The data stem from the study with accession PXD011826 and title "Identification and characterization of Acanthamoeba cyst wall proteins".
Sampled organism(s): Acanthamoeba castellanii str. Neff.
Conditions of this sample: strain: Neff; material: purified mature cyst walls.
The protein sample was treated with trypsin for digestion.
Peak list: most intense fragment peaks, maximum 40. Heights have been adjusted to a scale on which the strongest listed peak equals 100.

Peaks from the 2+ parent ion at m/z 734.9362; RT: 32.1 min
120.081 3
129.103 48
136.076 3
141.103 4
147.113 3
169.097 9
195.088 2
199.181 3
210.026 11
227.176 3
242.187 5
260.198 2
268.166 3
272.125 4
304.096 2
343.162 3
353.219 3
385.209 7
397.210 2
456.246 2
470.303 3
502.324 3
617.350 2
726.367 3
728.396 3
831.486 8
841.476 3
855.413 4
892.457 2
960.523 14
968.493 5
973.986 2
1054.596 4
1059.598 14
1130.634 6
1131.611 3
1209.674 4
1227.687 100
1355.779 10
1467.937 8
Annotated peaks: y(1) (147.113), y(2) (260.198), y(4) (502.324), y(5) (617.350), y(7) (831.486), y(8) (960.523), y(9) (1059.598), y(10) (1130.634), y(11) (1227.687), y(12) (1355.779), b(2) (242.187), b(11) (1209.674), y(1)-H2O (129.103), PA-CO internal (141.103), PA internal (169.097), LL-CO internal (199.181), LL internal (227.176), PAV internal (268.166), PAVE internal (397.210)
Matches:
1) IKPAVETLDELLK (0.99)
Mods: none
Monoisotopic mass: 1467.8548 Da
Share of listed intensity explained: 75%
Backbone bonds with an ion: 10 of 12
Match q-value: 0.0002
Protein match: CatecholO-methyltransferase domain containing protein 1, putative (ACA1_278110, L8H6V4)
Organism: Acanthamoeba castellanii
Measured neutral mass: 1467.858 Da
Order not fixed by the main ion series: T7-L8, E10-L11